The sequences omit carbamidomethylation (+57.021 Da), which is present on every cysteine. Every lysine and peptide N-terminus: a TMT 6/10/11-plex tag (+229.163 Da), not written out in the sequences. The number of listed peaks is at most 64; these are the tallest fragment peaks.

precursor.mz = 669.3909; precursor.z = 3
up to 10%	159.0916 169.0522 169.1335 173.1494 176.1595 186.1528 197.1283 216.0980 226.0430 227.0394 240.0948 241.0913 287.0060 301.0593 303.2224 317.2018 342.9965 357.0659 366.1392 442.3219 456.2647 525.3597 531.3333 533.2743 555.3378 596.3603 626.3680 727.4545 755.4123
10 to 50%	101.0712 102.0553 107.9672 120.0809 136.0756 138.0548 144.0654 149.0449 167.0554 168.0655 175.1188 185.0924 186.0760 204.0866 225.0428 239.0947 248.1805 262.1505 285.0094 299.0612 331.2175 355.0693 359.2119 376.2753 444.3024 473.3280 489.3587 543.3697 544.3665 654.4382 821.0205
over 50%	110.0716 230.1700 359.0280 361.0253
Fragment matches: 101.0712 = imm(Q); 138.0548 = oxonium HexNAc fragment; 144.0654 = oxonium HexNAc fragment; 168.0655 = oxonium HexNAc-2H2O; 186.0760 = oxonium HexNAc-H2O; 204.0866 = oxonium HexNAc; 230.1700 = cleaved tag; 303.2224 = a_1; 331.2175 = b_1; 366.1392 = oxonium HexHexNAc; 376.2753 = y_1; 444.3024 = b_2; 473.3280 = y_2; 544.3665 = y_3; 654.4382 = b_4; 821.0205 = Y0²⁺
Sequence: TLPILTTQAPK with O-linked sugar of composition HexNAc1Hex1 (+365.132 Da) (unlocalised)
Posterior probability: 0.90

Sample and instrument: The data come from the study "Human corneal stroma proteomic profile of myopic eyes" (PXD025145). Taxonomy: Homo sapiens. Protease used: trypsin. Instrument used: Q Exactive. Fragmentation used: HCD.